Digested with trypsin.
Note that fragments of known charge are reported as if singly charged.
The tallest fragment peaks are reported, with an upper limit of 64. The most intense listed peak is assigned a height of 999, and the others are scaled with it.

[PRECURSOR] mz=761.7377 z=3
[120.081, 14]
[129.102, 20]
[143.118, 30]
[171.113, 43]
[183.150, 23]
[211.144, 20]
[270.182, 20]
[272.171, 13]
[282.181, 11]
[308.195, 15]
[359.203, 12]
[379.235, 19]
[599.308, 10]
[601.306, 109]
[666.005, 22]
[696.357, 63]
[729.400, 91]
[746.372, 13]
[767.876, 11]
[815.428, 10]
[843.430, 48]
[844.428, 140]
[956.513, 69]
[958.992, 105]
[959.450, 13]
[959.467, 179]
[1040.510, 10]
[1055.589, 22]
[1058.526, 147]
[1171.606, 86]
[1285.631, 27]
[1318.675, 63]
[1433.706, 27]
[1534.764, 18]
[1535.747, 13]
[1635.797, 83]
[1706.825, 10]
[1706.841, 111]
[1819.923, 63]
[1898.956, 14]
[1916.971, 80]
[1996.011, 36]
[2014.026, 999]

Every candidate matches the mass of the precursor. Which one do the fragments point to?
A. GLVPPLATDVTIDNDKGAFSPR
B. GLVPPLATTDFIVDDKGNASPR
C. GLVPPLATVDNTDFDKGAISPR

B
Matched b and y ion counts: 12 for A, 20 for B and 12 for C.

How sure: near certain, 99%
Fragment annotation:
m/z 272.171: y2
m/z 359.203: y3
m/z 601.306: y6
m/z 729.400: y7
m/z 844.428: y8
m/z 959.450: y9
m/z 1058.526: y10
m/z 1171.606: y11
m/z 1318.675: y12
m/z 1433.706: y13
m/z 1534.764: y14
m/z 767.876: y14^2+
m/z 1635.797: y15
m/z 1706.841: y16
m/z 1819.923: y17
m/z 1916.971: y18
m/z 958.992: y18^2+
m/z 2014.026: y19
m/z 171.113: b2
m/z 270.182: b3
m/z 1040.510: y10-18
m/z 1898.956: y18-18
m/z 1996.011: y19-18
m/z 143.118: a2
m/z 183.150: internal PL-28
m/z 211.144: internal PL
m/z 282.181: internal PLA
m/z 308.195: internal PPL
m/z 379.235: internal PPLA
m/z 599.308: internal PLATTD
m/z 120.081: immonium F